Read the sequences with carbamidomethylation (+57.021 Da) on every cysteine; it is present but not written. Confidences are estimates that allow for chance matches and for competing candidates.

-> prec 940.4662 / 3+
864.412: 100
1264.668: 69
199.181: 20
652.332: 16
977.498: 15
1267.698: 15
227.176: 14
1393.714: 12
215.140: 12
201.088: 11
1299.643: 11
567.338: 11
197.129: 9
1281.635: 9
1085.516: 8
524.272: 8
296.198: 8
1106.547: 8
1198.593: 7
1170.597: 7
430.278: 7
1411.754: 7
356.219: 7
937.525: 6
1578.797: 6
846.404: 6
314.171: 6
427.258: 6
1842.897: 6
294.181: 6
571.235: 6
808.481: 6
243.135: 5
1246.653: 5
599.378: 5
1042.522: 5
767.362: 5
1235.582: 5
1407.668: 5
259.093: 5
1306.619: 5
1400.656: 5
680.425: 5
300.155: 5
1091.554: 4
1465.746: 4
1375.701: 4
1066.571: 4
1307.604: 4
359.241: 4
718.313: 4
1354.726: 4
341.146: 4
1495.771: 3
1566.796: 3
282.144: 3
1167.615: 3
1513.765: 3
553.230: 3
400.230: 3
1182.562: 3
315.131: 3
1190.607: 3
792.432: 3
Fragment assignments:
m/z 294.181: y2
m/z 524.272: y4
m/z 652.332: y6
m/z 767.362: y7
m/z 864.412: y8
m/z 977.498: y9
m/z 1106.547: y10
m/z 1235.582: y11
m/z 1306.619: y12
m/z 1407.668: y13
m/z 215.140: b2
m/z 1085.516: b9
m/z 1198.593: b10
m/z 1299.643: b11
m/z 1513.765: b13
m/z 1842.897: b16
m/z 846.404: y8-18
m/z 197.129: b2-18
m/z 296.198: b3-18
m/z 1281.635: b11-18
m/z 1495.771: b13-18
m/z 1566.796: b14-18
m/z 1170.597: a10
m/z 201.088: internal-AE
m/z 243.135: internal-EI
m/z 259.093: internal-EE
m/z 341.146: internal-PDGA
m/z 571.235: internal-PDGATE
Match: ITVETCPHFLTLTAEEIPDGATEFK
Estimated confidence: 99%
Alternative assignments: n/a
Mass error: +1.2 ppm | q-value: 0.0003 | Source protein: allantoinase (allB, A0ABY3YXI9)

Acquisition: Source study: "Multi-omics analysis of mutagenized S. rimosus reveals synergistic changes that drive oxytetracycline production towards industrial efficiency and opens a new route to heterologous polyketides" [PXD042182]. Source species: Streptomyces rimosus subsp. rimosus. Conditions of this sample: material: cells. Digestion was done with trypsin. The spectra were recorded on Q Exactive HF. Peaks come from MaxQuant's processed lists, in which most multiply charged fragments are given as 1+.